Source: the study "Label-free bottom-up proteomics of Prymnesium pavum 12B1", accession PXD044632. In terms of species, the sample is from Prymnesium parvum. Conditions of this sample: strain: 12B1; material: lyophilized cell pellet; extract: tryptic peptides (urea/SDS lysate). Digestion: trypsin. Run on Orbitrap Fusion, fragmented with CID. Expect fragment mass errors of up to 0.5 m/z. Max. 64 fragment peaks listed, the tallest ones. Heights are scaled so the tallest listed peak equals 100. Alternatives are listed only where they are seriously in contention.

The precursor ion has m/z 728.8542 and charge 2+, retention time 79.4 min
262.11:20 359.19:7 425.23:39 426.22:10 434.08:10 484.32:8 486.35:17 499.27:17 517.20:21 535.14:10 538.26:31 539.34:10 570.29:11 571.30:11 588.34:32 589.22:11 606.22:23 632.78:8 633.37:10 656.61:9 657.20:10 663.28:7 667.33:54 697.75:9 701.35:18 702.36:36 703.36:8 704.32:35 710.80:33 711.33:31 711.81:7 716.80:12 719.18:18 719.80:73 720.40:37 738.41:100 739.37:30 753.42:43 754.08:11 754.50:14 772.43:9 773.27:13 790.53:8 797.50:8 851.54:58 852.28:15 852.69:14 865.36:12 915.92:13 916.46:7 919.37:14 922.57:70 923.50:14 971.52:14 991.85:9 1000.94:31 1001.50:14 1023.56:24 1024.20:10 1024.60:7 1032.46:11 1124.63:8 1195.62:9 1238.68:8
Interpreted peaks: y2 262.11, y3 425.23, y4 538.26, y5 667.33, y6 738.41, y7 851.54, y8 922.57, y9 1023.56, y10 1124.63, y11 1238.68, y12^2 663.28, b4 434.08, b5 535.14, b6 606.22, b8 790.53, b9 919.37, b10 1032.46, b11 1195.62, b5-18 517.20, b6-18 588.34, b7-18 701.35, b7-17 702.36, b8-18 772.43, b8-17 773.27, parent-18^2 719.80, y3+i 426.22, y4+i 539.34, b7-17+i 703.36, y6+i 739.37, y8+i 923.50
Top hit: MSNTTAIAELYSR
Confidence in the match: near certain
Mods: none
Molecular formula: C61H101N17O22S
Calculated mass: 1455.7028 Da
Error: -6.1 ppm
Order not shown by the fragments: S12-R13